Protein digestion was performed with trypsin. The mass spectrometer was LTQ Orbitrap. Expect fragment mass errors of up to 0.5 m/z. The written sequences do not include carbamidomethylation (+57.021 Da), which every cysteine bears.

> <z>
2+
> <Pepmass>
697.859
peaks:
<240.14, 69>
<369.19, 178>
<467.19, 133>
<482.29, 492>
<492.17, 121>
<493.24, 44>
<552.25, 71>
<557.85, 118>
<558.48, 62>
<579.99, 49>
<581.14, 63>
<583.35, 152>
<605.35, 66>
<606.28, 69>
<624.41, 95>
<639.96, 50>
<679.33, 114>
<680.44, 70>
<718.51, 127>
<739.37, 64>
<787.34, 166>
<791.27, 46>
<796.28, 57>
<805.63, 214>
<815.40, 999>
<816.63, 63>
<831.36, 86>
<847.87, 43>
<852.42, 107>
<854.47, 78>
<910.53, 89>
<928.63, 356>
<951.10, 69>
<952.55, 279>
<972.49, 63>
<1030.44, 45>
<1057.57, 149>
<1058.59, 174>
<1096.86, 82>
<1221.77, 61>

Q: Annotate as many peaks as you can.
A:
m/z 492.17: y4
m/z 605.35: y5 +L
m/z 718.51: y6 +L
m/z 815.40: y7 +P
m/z 928.63: y8 +L
m/z 1057.57: y9 +E
m/z 557.85: y10 2+ +G
m/z 467.19: b4
m/z 579.99: b5 +L
m/z 910.53: y8-H2O
m/z 240.14: b3-H3PO4
m/z 369.19: b4-H3PO4
m/z 482.29: b5-H3PO4
m/z 805.63: b8-H3PO4
m/z 952.55: b9-H3PO4
m/z 552.25: a5
m/z 493.24: y4 isotope

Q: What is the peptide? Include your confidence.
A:
- S[+79.9663]IGELPLLM[+15.9949]GLR	99%

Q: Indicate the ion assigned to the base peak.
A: Ion: y7. m/z: 815.40. Corresponds to the last 7 residues (PLLMGLR), charge 1+.

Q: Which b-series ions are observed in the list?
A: b4 and b5.

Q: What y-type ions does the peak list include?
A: y4, y5, y6, y7, y8, y9 and y10.